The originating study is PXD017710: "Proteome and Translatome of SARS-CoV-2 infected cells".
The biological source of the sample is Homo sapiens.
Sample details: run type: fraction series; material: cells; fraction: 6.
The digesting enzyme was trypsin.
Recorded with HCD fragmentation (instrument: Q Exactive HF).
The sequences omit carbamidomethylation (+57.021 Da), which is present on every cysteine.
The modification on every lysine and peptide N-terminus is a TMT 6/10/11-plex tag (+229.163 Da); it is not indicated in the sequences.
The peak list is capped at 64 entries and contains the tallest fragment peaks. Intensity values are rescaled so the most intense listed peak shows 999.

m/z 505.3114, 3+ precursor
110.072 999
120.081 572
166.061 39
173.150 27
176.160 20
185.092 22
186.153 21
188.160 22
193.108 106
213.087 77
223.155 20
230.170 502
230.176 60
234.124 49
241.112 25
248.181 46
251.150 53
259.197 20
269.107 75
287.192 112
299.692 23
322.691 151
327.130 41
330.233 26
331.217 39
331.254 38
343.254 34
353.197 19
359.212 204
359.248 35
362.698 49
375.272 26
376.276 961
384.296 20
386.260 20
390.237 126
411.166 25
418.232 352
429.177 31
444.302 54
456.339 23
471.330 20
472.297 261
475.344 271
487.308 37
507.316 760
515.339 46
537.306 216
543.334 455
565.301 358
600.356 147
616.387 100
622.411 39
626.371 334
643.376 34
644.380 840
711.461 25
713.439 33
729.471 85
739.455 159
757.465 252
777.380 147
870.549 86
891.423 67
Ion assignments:
376.276: y1 +K
507.316: y2 +M
322.691: y3²⁺ +H
359.212: b1 +E
472.297: b2 +L
543.334: b3 +A
644.380: b4 +T
757.465: b5 +L
870.549: b6 +L
359.248: y1-NH3
626.371: b4-H2O
739.455: b5-H2O
331.217: a1
444.302: a2
515.339: a3
616.387: a4
729.471: a5
223.155: LH-CO internal
241.112: HM-CO internal
251.150: LH internal
269.107: HM internal
110.072: imm H
230.170: tag ion
Proposed sequence: ELATLLHMK
Confidence: 99%
Molecular formula: C63[13C]8H122N14[15N]2O17S | Theoretical neutral mass: 1512.9104 Da | Share of listed intensity explained: 65% | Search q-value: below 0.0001 | Protein: Non-homologous end-joining factor 1 (NHEJ1, Q9H9Q4) | Protein positions: 152-160 | Organism: Homo sapiens | Observed mass: 1512.912 Da | Order not fixed by the main ion series: none